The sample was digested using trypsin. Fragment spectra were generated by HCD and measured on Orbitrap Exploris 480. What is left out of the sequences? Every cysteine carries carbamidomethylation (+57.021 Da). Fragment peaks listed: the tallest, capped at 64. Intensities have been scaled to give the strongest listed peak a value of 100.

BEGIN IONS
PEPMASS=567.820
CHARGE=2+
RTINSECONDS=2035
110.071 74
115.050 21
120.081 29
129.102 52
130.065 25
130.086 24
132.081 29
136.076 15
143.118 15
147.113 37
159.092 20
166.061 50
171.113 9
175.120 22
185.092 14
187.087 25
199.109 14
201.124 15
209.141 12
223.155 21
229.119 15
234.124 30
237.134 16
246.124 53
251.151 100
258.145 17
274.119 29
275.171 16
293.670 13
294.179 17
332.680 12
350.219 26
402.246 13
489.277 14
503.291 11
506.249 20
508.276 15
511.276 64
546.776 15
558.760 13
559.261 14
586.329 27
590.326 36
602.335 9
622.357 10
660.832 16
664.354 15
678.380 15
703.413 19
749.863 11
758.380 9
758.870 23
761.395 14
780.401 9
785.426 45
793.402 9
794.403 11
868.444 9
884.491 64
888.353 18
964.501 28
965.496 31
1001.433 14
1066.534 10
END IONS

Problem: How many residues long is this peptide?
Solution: Length: 9 residues.

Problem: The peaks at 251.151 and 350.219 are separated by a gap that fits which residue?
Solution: Delta = 99.068; match: valine (V) (residue mass 99.068).

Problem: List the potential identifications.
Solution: IHVYTFVQK, 0.99

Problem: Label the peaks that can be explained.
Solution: 251.151 = b2, 110.071 = H immonium, 511.276 = y8(2+), 884.491 = y7, 129.102 = y1-H2O, 785.426 = y6, 147.113 = y1, 120.081 = F immonium, 350.219 = b3, 130.086 = y1-NH3, 223.155 = a2, 258.145 = y2-NH3, 275.171 = y2, 136.076 = Y immonium, 761.395 = b6, 622.357 = y5
Likely also present: GFHSGEDSALITTAAAR [z=3] - 175.120 = y1, 489.277 = y5, 590.326 = y6, 703.413 = y7, 888.353 = b9, 1001.433 = b10